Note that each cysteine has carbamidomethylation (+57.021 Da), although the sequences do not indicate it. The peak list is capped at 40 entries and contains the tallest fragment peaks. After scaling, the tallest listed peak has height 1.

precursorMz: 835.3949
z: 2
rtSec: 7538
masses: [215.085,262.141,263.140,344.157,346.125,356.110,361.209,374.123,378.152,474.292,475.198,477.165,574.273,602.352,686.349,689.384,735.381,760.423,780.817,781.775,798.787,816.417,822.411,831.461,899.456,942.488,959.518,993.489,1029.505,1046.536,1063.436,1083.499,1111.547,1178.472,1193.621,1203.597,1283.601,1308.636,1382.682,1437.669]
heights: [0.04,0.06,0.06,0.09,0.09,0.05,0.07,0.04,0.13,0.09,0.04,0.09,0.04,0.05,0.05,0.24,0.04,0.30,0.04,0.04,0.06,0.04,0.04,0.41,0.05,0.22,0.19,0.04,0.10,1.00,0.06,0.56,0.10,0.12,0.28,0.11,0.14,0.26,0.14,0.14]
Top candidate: MTEDFSQAASQLVDK (99%)
Monoisotopic mass: 1668.7665 Da; Intensity explained: 64%; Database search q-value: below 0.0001; Protein: 26S proteasome non-ATPase regulatory subunit,putative (BN1205_073380, B9PKI5); Residues: 24-38; Taxon: Toxoplasma gondii; Observed mass: 1668.775 Da
Fragment assignments:
1046.536: y10
831.461: y8
760.423: y7
1193.621: y11
1308.636: y12
689.384: y6
942.488: y9-NH3
959.518: y9
1437.669: y13
1178.472: b11-H2O
346.125: TED internal
477.165: b4
474.292: y4
361.209: y3
262.141: y2
602.352: y5
215.085: b2-H2O

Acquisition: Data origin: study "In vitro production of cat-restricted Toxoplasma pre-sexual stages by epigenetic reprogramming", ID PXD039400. Species listed for the study: Homo sapiens and Toxoplasma gondii RH. Sample details: strain: RH AP2XII-1 mAID / AP2XI-2 mAID; material: infected human foreskin fibroblast cells; genotype: AP2XII-1 and AP2XI-2 conditional double knockdown (auxin-inducible degron); treatment: indole-3-acetic acid (AP2 depletion); time: 48 h; medium: DMEM with 10% fetal bovine serum. The enzyme used for digestion was trypsin. The mass spectrometer used for acquisition was Q Exactive HF.